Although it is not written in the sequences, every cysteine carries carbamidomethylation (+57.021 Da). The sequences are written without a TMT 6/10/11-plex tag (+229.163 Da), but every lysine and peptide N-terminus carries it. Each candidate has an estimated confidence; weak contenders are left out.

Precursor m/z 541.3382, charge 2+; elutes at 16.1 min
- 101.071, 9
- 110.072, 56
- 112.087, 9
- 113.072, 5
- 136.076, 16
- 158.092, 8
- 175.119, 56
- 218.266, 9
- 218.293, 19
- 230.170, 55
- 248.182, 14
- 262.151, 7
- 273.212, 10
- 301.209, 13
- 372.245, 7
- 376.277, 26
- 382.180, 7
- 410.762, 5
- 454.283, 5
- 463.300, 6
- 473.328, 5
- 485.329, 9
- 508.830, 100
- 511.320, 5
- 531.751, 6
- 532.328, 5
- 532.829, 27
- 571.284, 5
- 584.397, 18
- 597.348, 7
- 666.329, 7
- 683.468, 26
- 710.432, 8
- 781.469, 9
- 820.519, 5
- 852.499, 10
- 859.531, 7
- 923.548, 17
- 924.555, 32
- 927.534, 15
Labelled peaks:
H immonium	110.072
R-NH3 immonium	112.087
y1-NH3	158.092
y1	175.119
intact tag	230.170
y2	262.151
a1	273.212
b1	301.209
b2	372.245
y3-NH3	382.180
b6++	410.762
b7++	454.283
b3	485.329
p-H2O++	532.328
p-NH3++	532.829
b4	584.397
y5	597.348
b5	683.468
y6	710.432
y7	781.469
b6	820.519
Assignment: AAIVVHSR
Assignment confidence: 0.99
PTMs: only the fixed ones
Calculated monoisotopic mass: 1080.6607 Da
Backbone bonds with an ion: 7 of 7
Measured neutral mass: 1080.662 Da
Residues the ladder does not order: none

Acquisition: The sample was sourced from Rattus norvegicus. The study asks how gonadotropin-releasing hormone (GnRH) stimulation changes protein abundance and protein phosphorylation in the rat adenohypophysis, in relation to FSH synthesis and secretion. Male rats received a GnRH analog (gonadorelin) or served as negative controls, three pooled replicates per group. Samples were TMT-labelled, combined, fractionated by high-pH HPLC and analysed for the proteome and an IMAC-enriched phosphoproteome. Experimental condition: material: adenohypophysis; multiplexed conditions: negative control and GnRH (gonadorelin) treated. The protease used was trypsin. Instrument = Q Exactive HF; fragmentation = HCD.